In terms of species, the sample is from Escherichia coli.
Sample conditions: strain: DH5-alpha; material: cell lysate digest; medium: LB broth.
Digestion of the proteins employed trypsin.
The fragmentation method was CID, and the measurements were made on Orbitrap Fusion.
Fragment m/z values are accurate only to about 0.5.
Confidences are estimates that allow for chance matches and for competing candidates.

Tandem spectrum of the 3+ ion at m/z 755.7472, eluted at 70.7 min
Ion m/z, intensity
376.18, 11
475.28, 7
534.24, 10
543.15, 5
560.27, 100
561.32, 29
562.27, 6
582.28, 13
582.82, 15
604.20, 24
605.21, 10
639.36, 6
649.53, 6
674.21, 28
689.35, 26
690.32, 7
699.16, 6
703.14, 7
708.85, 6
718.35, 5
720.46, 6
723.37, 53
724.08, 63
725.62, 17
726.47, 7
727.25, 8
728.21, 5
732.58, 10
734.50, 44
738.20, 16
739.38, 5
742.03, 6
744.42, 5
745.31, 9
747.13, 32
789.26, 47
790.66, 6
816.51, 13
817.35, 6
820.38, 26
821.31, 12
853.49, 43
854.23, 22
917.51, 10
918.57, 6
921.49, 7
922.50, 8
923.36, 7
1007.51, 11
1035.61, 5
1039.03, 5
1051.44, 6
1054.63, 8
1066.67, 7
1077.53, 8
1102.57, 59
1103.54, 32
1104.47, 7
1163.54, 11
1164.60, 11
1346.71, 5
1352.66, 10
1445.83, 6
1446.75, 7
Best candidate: [TMT6plex]-TGEVSLTGQPFVMEPSK[TMT6plex], 0.99
Formula: C95[13C]8H167N21[15N]2O31S | Explained intensity: 53% | Bonds covered: 9 of 16 | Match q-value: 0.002 | From protein: Elongation factor Ts (tsf, P0A6P3) | Protein's organism: Escherichia coli | Specificity: one end was not made by the enzyme | Order not fixed by the main ion series: T1-L6, G8-Q9, P15-S16
Interpreted peaks: {"y1": 376.18, "y7++": 534.24, "y3": 560.27, "y3 13C": 561.32, "y8++": 582.82, "y4": 689.35, "y4 13C": 690.32, "b12++": 723.37, "y11++": 725.62, "b13++": 789.26, "b6 or y13-H2O++": 816.51, "y5": 820.38, "y5 13C": 821.31, "b14++": 853.49, "b7": 917.51, "b7 13C": 918.57, "y7": 1066.67, "b9": 1102.57, "b9 13C": 1103.54, "y8": 1163.54, "b11": 1346.71, "b12": 1445.83}